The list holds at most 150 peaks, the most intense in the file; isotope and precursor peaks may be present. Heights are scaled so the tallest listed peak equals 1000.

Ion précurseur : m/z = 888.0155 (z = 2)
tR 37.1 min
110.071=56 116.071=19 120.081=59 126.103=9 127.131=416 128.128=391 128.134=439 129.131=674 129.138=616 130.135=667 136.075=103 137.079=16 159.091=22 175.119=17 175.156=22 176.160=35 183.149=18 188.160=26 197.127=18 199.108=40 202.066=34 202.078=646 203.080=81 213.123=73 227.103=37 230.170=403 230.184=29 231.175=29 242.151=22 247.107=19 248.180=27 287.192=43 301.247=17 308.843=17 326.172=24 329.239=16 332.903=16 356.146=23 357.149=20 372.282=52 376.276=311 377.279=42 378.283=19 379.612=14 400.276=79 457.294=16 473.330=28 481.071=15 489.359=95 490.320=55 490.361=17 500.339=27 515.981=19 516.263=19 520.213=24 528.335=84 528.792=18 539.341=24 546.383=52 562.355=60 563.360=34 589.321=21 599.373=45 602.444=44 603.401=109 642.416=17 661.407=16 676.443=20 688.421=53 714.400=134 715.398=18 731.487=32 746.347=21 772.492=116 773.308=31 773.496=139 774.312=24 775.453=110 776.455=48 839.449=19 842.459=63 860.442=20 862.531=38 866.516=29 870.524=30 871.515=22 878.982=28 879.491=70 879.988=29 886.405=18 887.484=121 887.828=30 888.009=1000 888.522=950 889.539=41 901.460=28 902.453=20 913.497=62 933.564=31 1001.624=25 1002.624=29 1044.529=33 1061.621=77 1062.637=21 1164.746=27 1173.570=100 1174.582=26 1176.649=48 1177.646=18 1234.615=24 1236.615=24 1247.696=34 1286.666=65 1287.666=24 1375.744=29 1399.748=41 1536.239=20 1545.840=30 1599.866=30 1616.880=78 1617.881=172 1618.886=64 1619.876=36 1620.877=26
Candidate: (tmt)-GIQADQAMEILK(tmt)
Est. probability: 0.90
Mods: a TMT 6/10/11-plex tag on the N-terminus and a TMT 6/10/11-plex tag on K12
Molecular formula: C72[13C]8H137N17[15N]2O23S
Theoretical neutral mass: 1774.0065 Da
Matched intensity: 58%
Cleavages seen: 11 of 11
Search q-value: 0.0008
Neutral mass: 1774.016 Da
Residues the ladder does not order: none
Annotated peaks:
* 127.131 = reporter ion
* 128.128 = reporter ion
* 128.134 = reporter ion
* 129.131 = reporter ion
* 129.138 = reporter ion
* 130.135 = reporter ion
* 230.170 = tag ion
* 231.175 = tag ion 13C
* 287.192 = b1
* 372.282 = a2
* 376.276 = y1
* 377.279 = y1 13C
* 378.283 = y1 13C2
* 400.276 = b2
* 489.359 = y2
* 490.361 = y2 13C
* 500.339 = a3
* 528.335 = b3
* 599.373 = b4
* 602.444 = y3
* 714.400 = b5
* 715.398 = b5 13C
* 731.487 = y4
* 842.459 = b6
* 862.531 = y5
* 879.491 = precursor-NH3^2
* 879.988 = precursor-NH3^2 13C
* 888.009 = precursor^2
* 913.497 = b7
* 933.564 = y6
* 1044.529 = b8
* 1061.621 = y7
* 1173.570 = b9
* 1174.582 = b9 13C
* 1176.649 = y8
* 1177.646 = y8 13C
* 1247.696 = y9
* 1286.666 = b10
* 1287.666 = b10 13C
* 1375.744 = y10
* 1399.748 = b11

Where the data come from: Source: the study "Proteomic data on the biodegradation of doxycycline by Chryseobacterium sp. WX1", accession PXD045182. The sample under study is from Chryseobacterium sp. P567. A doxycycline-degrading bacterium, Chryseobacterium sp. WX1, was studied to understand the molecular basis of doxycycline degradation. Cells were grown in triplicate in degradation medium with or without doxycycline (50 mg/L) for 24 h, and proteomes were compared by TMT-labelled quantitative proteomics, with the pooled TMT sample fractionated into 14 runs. Sample conditions: strain: WX1; material: cells; time: 24 h; medium: doxycycline degradation medium. The proteins had been digested by trypsin. Fragmentation was carried out by HCD, with Orbitrap Exploris 480 as the instrument.